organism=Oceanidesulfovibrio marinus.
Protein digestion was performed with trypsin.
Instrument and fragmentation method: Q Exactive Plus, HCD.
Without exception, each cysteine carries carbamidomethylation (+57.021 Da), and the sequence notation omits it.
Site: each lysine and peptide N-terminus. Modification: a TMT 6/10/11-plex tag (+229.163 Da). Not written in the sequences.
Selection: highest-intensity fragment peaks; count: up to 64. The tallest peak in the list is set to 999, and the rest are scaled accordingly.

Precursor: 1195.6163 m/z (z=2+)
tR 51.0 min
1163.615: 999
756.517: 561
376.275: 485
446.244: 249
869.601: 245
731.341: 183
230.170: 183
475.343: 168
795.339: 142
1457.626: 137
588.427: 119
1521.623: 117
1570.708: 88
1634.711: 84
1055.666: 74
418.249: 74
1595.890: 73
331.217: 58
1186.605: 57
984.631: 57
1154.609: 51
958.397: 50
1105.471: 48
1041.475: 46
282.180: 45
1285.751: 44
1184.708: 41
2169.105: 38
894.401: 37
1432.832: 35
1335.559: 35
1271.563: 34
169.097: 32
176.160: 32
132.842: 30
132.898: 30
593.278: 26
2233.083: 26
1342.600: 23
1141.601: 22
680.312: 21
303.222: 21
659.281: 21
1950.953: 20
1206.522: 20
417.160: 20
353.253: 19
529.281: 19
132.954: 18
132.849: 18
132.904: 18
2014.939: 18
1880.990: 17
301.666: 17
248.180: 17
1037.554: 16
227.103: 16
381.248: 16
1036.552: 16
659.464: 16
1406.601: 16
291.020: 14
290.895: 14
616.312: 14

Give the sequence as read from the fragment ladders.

The neutral mass is 2389.218 Da for the 2+ precursor at m/z 1195.6163.

For the y series, read from the C-terminus and start from water plus a proton (19.018):
y1 376.275: +357.257 = K(+229.16)
y2 475.343: +99.068 = V
y3 588.427: +113.084 = L/I
y4 659.464: +71.037 = A
y5 756.517: +97.053 = P
y6 869.601: +113.084 = L/I
y7 984.631: +115.030 = D
y8 1055.666: +71.035 = A
y9 1184.708: +129.042 = E
y10 1285.751: +101.043 = T
y11 1432.832: +147.081 = F
y12 1595.890: +163.058 = Y
End of the y ladder to MH+: 794.34 = an open gap

b ladder, starting at 1.007 for a proton, read from the N-terminus:
b1 331.217: +330.210 = T with the terminal +229.16
b2 446.244: +115.027 = D
b3 593.278: +147.034 = M(+15.99)
b4 680.312: +87.034 = S
b5 795.339: +115.027 = D
b6 958.397: +163.058 = Y
b7 1105.471: +147.074 = F
b8 1206.522: +101.051 = T
b9 1335.559: +129.037 = E
b10 1406.601: +71.042 = A
b11 1521.623: +115.022 = D
b12 1634.711: +113.088 = L/I
b? 2014.939: +380.228 = an open gap
Subtract the last b ion from the whole peptide (MH+, less water): 357.28 = K(+229.16)

Peptide matched to the spectrum: TDM(+15.99)SDYFTEADIPALVK, computed mass 2389.213 Da. These steps cannot tell L from I.

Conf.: 99%
Assigned peaks:
| m/z | ion |
|---|---|
| 169.097 | int PA |
| 230.170 | whole tag |
| 282.180 | int IPA |
| 303.222 | a1 |
| 331.217 | b1 |
| 376.275 | y1 |
| 381.248 | int PALV |
| 417.160 | int TEAD |
| 418.249 | a2 |
| 446.244 | b2 |
| 475.343 | y2 |
| 529.281 | b3-CH4SO |
| 588.427 | y3 |
| 593.278 | b3 |
| 616.312 | b4-CH4SO |
| 659.464 | y4 |
| 680.312 | b4 |
| 731.341 | b5-CH4SO |
| 756.517 | y5 |
| 795.339 | b5 |
| 869.601 | y6 |
| 894.401 | b6-CH4SO |
| 958.397 | b6 |
| 984.631 | y7 |
| 1041.475 | b7-CH4SO |
| 1055.666 | y8 |
| 1105.471 | b7 |
| 1163.615 | p-CH4SO^2+ |
| 1184.708 | y9 |
| 1186.605 | p-H2O^2+ |
| 1206.522 | b8 |
| 1271.563 | b9-CH4SO |
| 1285.751 | y10 |
| 1335.559 | b9 |
| 1342.600 | b10-CH4SO |
| 1406.601 | b10 |
| 1432.832 | y11 |
| 1457.626 | b11-CH4SO |
| 1521.623 | b11 |
| 1570.708 | b12-CH4SO |
| 1595.890 | y12 |
| 1634.711 | b12 |
| 1880.990 | y15-CH4SO |
| 1950.953 | b16-CH4SO |
| 2014.939 | b16 |